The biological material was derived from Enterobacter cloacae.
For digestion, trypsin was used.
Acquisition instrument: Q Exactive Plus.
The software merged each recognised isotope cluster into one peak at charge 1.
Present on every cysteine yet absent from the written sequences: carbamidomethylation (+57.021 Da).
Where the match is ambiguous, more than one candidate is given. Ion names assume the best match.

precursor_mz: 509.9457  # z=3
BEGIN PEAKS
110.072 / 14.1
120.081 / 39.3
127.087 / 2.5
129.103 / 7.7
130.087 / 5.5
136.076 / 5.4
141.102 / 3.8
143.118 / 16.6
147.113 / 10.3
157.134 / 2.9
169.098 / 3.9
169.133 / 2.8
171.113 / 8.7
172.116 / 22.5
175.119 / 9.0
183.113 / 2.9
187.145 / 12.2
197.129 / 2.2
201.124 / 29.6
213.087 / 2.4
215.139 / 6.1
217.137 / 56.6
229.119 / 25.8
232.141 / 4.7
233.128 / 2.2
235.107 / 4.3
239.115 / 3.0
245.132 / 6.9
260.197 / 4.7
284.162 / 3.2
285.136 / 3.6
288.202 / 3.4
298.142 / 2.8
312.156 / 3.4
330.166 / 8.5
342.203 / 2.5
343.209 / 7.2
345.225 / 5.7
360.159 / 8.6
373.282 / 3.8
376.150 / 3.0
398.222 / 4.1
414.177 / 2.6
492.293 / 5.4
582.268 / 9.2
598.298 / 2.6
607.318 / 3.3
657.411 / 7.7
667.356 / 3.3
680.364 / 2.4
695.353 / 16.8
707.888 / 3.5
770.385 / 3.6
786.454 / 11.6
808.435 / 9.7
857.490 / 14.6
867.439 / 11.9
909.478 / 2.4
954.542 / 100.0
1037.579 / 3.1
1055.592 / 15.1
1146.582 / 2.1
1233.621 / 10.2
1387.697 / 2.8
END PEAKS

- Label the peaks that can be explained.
  147.113 is y1+; 260.197 is y2+; 373.282 is y3+; 187.145 is y3++; 657.411 is y5+; 786.454 is y6+; 857.490 is y7+; 954.542 is y8+; 1055.592 is y9+; 245.132 is b2+; 360.159 is b3+; 129.103 is y1-H2O+; 130.087 is y1-NH3+; 1037.579 is y9-H2O+; 217.137 is a2+; 141.102 is PA-CO internal; 169.098 is PA internal; 197.129 is LT-H2O internal; 201.124 is LD-CO internal; 215.139 is LT internal; 229.119 is LD internal; 285.136 is FH internal; 298.142 is PAE internal; 312.156 is DLT-H2O internal; 330.166 is DLT internal; 342.203 is LDL internal; 398.222 is FHL internal; 414.177 is EFH internal; 582.268 is PAEFH internal; 695.353 is PAEFHL internal; 110.072 is immonium H; 120.081 is immonium F

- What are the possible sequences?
  MLDLTPAEFHLLK (0.99)

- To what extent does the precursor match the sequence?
  Since the calculated m/z is 509.9462, the error works out to -0.9 ppm.